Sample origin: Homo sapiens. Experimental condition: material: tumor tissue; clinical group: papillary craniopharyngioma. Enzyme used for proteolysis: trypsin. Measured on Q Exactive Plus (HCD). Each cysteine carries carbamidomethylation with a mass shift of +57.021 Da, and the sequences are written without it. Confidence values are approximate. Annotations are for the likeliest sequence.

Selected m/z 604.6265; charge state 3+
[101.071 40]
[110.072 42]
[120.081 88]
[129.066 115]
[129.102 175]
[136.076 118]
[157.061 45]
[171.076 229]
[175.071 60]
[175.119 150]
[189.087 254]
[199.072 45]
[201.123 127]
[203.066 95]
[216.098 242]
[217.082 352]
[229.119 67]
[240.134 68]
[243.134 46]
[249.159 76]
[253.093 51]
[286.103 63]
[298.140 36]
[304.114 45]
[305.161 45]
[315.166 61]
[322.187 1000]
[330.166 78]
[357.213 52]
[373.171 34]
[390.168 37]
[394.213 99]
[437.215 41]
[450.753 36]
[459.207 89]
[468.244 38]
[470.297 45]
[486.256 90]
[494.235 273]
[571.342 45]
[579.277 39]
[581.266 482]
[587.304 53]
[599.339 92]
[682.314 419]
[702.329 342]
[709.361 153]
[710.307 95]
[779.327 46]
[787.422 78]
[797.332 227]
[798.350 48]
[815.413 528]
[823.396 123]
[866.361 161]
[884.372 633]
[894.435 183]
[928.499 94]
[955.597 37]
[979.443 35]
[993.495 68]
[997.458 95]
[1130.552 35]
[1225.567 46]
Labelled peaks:
imm F: 120.081
int SD-CO: 175.071
y1: 175.119
a2: 189.087
b2-H2O: 199.072
int IS: 201.123
int SD: 203.066
b2: 217.082
int DL: 229.119
int LE: 243.134
int SDT-H2O: 286.103
int SDT: 304.114
y2-NH3: 305.161
y2: 322.187
b3: 330.166
int KDI: 357.213
int EKD: 373.171
y7-H2O++: 390.168
y3: 437.215
b4: 459.207
int KDII: 470.297
int DLEK: 486.256
y4: 494.235
y5: 581.266
b5: 587.304
y6: 682.314
b6: 702.329
y7-H2O: 779.327
a7: 787.422
b7: 815.413
y8-H2O: 866.361
y8: 884.372
b8: 928.499
y9-H2O: 979.443
y9: 997.458
b10: 1130.552
y11: 1225.567
Candidate sequences: {"TDLEKDIISDTSGDFR": 0.99}
Modified residues: none
Elemental formula: C76H122N20O31
Intensity explained: 71%
Neutral mass: 1810.858 Da
Residues the ladder does not order: T1-D2, S9-D10